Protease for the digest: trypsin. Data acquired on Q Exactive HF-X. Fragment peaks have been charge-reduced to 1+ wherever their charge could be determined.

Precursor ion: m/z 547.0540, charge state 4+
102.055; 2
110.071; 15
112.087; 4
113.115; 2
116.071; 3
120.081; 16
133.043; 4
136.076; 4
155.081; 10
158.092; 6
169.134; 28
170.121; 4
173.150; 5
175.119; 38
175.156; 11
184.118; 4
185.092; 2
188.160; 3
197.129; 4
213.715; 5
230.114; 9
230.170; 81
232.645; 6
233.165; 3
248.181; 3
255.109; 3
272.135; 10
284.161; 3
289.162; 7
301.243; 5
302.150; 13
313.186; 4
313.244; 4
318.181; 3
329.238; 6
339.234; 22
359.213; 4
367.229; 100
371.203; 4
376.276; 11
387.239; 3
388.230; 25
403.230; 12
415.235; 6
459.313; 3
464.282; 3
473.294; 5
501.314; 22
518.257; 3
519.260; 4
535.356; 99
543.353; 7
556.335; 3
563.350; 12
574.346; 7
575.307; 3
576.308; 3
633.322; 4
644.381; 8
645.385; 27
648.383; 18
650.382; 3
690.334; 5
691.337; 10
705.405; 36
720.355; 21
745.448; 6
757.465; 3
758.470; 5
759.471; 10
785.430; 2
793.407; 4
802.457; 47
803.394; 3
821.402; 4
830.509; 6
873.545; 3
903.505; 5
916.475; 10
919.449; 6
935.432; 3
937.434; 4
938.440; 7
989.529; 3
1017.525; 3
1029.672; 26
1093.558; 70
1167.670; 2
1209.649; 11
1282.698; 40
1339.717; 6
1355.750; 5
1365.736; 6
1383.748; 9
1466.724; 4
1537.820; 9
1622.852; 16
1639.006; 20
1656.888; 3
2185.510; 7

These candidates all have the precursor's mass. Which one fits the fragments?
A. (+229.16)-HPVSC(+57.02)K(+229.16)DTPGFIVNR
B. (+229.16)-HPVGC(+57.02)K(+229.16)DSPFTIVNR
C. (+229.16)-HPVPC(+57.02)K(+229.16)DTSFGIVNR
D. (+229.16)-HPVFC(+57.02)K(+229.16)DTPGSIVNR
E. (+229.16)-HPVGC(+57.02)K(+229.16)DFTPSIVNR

It is A, (+229.16)-HPVSC(+57.02)K(+229.16)DTPGFIVNR. Matching the b and y ions to the spectrum gives 19 for A, 11 for B, 11 for C, 10 for D and 10 for E.

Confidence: confident
Assignments: imm(H) = 110.07 | imm(R-NH3) = 112.09 | imm(F) = 120.08 | imm(C(cam)) = 133.04 | PG internal = 155.08 | y1-NH3+ = 158.09 | PV-CO internal = 169.13 | y1+ = 175.12 | b1++ = 184.12 | PV internal = 197.13 | intact tag = 230.17 | b2++ = 232.65 | y2-NH3+ = 272.14 | PVS internal = 284.16 | y2+ = 289.16 | PGF internal = 302.15 | GFI internal = 318.18 | a1+ = 339.23 | b1+ = 367.23 | y3-NH3+ = 371.20 | y3+ = 388.23 | PGFI internal = 415.24 | b2+ = 464.28 | K(+229.16)D internal = 473.29 | y4+ = 501.31 | a3+ = 535.36 | b3+ = 563.35 | C(+57.02)K(+229.16)D internal = 633.32 | y5+ = 648.38 | b4+ = 650.38 | y6+ = 705.41 | SC(+57.02)K(+229.16)D internal = 720.36 | y7-NH3+ = 785.43 | y7+ = 802.46 | y8+ = 903.51 | PVSC(+57.02)K(+229.16)D internal = 916.48 | b6+ = 1167.67 | b7+ = 1282.70 | a8+ = 1355.75 | b8-H2O+ = 1365.74 | b8+ = 1383.75 | b10+ = 1537.82 | y12+ = 1622.85